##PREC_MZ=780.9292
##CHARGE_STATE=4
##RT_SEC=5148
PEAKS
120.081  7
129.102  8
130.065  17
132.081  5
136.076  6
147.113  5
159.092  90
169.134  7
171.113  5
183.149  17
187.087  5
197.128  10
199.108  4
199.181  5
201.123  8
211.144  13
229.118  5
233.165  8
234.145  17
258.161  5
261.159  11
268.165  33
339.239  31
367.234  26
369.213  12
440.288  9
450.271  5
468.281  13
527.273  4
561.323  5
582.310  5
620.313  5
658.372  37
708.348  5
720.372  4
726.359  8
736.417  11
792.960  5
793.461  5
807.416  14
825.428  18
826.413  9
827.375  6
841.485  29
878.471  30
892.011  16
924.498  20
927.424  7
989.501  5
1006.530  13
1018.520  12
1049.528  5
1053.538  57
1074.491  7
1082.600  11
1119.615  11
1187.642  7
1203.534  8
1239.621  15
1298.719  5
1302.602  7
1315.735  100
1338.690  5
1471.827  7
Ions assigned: y(1)+ +K at 147.11, y(2)+ +S at 234.15, y(7)+ at 878.47, y(8)+ +Q at 1006.53, y(9)+ +I at 1119.62, y(11)+ +PV at 1315.74, y(11)++ at 658.37, y(13)+ +GV at 1471.83, y(13)++ at 736.42, y(14)++ +L at 792.96, y(15)++ +P at 841.49, y(15)+++ at 561.32, y(16)++ +T at 892.01, b(5)+ at 582.31, b(7)+ +GS at 726.36, b(8)+ +V at 825.43, b(9)+ +V at 924.50, b(10)+ +E at 1053.54, b(10)++ at 527.27, b(11)+ +W at 1239.62, b(11)++ at 620.31, b(12)+ +V at 1338.69, b(13)++ +T at 720.37, y(1)-H2O+ at 129.10, y(8)-NH3+ at 989.50, y(11)-NH3+ at 1298.72, b(7)-H2O+ at 708.35, b(8)-H2O+ at 807.42, a(2)+ at 199.18, int VP-CO at 169.13, int LG at 171.11, int PL-CO at 183.15, int VP at 197.13, int TP at 199.11, int IS at 201.12, int PL at 211.14, int VE at 229.12, int PLG at 268.17, int PLGV at 367.23, int TPLG at 369.21, imm Y at 136.08, imm W at 159.09, y(14)++ M+1 at 793.46
Ranked matches:
#1 LISHMGSVVEWVTPLGVPVIQPYRLDSK: 0.99
Modifications: none; Chemical formula: C144H230N36O39S; Calculated mass: 3119.6842 Da; Cleavages seen: 16 of 27; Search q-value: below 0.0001; Observed mass: 3119.688 Da

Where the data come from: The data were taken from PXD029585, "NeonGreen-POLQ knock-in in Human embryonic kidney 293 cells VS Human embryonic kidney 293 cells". The biological source of the sample is Homo sapiens. Protease for the digest: trypsin. Spectra were recorded on Orbitrap Exploris 480 using HCD fragmentation.